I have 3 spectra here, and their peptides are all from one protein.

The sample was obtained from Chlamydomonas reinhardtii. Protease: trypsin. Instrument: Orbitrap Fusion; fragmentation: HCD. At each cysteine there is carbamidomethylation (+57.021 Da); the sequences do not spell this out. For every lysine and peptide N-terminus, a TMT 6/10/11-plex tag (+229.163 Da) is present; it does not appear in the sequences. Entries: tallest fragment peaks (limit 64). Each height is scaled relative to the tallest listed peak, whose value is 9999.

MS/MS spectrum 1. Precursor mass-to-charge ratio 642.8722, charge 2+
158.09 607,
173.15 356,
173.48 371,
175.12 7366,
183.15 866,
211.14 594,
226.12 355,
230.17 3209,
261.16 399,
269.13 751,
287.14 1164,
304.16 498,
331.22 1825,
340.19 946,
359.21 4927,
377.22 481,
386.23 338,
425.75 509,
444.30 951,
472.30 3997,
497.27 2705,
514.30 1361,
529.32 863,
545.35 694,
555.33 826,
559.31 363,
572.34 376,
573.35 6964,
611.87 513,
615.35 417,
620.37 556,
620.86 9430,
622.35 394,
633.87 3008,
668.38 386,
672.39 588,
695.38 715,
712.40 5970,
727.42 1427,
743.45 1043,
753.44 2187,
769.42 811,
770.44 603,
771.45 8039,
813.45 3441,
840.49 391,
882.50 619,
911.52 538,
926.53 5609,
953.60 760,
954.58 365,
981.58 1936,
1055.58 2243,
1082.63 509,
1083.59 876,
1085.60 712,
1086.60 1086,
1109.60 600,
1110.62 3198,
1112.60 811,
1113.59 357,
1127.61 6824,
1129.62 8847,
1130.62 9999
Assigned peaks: y1-NH3 (158.09) | y1 (175.12) | int(PI-CO) (183.15) | int(PI) (211.14) | tag ion (230.17) | y2-NH3 (287.14) | y2 (304.16) | a1 (331.22) | int(PIE) (340.19) | b1 (359.21) | a2 (444.30) | b2 (472.30) | y4-NH3 (497.27) | y4 (514.30) | a3 (545.35) | b3-H2O (555.33) | b3 (573.35) | y5 (615.35) | precursor-H2O++ (633.87) | y6-NH3 (695.38) | y6 (712.40) | a5 (743.45) | b5-H2O (753.44) | b5 (771.45) | y7 (813.45) | y8 (926.53) | b7 (981.58) | a8 (1082.63) | b8 (1110.62)
Likeliest peptide: ELTPTPIER, probability 99%

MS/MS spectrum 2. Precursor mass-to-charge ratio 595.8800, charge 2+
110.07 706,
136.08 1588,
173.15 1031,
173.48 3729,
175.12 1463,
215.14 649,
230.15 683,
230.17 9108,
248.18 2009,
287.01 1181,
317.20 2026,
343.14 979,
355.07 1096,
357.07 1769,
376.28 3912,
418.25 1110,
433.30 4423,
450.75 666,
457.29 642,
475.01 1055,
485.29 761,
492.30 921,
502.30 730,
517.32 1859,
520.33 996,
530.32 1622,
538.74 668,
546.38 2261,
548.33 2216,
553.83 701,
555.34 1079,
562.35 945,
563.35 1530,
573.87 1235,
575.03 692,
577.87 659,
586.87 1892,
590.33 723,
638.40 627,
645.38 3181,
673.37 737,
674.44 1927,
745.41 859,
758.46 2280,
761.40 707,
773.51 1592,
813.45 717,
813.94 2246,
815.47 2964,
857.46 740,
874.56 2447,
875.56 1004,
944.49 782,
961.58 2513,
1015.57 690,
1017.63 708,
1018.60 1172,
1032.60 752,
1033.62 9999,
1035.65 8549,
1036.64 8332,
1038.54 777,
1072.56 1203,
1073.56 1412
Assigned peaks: tag ion (230.17) | b1 (317.20) | y1 (376.28) | b2 (418.25) | y2 (433.30) | b3 (517.32) | y3 (546.38) | precursor-H2O++ (586.87) | b4 (645.38) | y4 (674.44) | b5 (758.46) | y5 (773.51) | b6 (815.47) | y6 (874.56)
Likeliest peptide: STVQLGK, probability 99%

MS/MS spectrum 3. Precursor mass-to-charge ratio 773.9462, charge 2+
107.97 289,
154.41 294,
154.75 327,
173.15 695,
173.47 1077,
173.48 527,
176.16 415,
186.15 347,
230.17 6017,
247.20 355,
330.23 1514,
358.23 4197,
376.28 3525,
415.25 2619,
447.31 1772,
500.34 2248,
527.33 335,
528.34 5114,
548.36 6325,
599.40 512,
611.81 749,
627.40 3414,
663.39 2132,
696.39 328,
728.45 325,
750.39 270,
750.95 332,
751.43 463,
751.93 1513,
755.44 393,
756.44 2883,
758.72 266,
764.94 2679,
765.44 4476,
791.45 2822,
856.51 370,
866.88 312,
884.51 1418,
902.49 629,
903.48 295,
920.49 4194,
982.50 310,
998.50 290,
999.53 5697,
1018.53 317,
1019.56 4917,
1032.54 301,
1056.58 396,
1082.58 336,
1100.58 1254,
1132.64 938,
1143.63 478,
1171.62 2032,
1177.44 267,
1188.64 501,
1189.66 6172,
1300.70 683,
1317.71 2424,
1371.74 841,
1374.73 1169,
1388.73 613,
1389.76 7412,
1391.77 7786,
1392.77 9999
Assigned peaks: tag ion (230.17) | a1 (330.23) | b1 (358.23) | y1 (376.28) | b2 (415.25) | y2 (447.31) | a3 (500.34) | b3 (528.34) | y3 (548.36) | b4 (627.40) | y4 (663.39) | a5 (728.45) | b5 (756.44) | precursor-H2O++ (764.94) | precursor-NH3++ (765.44) | y5 (791.45) | a6 (856.51) | b6 (884.51) | y6 (920.49) | b7-NH3 (982.50) | b7 (999.53) | y7 (1019.56) | b8-H2O (1082.58) | b8 (1100.58) | y8 (1132.64) | b9 (1171.62) | y9 (1189.66)
Likeliest peptide: QGIVEQDTAK, probability 99%

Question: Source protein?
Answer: Uncharacterized protein (CHLRE_09g396438v5, A0A2K3DEL6).